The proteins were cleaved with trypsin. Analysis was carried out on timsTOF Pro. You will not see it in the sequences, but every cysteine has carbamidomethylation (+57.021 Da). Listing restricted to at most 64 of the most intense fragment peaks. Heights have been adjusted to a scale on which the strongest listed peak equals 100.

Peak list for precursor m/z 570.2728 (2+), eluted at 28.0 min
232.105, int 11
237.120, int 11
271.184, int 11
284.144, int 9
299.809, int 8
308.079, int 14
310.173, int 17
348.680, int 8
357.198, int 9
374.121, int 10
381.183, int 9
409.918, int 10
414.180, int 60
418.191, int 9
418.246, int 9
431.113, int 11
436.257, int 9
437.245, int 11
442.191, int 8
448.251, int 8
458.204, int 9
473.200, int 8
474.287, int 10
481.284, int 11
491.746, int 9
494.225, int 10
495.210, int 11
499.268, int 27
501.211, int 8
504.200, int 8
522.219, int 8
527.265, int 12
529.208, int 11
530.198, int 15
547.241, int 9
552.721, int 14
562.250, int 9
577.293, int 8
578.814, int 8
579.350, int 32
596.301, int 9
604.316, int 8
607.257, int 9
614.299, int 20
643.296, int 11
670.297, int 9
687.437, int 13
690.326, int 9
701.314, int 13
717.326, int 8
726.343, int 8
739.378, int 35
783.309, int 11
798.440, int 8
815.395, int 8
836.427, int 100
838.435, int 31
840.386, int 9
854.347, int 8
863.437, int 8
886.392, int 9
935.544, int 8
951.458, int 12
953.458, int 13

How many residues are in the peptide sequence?
Its length is 10 residues.

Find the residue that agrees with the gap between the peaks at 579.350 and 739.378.
The spacing of 160.028 matches cysteine (C) with carbamidomethylation, whose residue mass is 160.031.

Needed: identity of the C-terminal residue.
Lysine, i.e. K.

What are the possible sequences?
1. TSDPCVGIYK (99%)

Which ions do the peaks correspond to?
* 836.427 = y7+
* 414.180 = int. PCVG
* 739.378 = y6+
* 579.350 = y5+
* 310.173 = y2+
* 527.265 = int. PCVGI
* 951.458 = y8+
* 690.326 = int. PCVGIY

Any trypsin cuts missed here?
None were missed.

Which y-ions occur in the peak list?
y2, y5, y6, y7 and y8.

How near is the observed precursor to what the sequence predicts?
The theoretical value, m/z 570.2737, yields a relative error of -1.6 ppm.

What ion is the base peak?
The identity of the m/z 836.427 peak is y7+: the last 7 residues (PCVGIYK), charge 1+.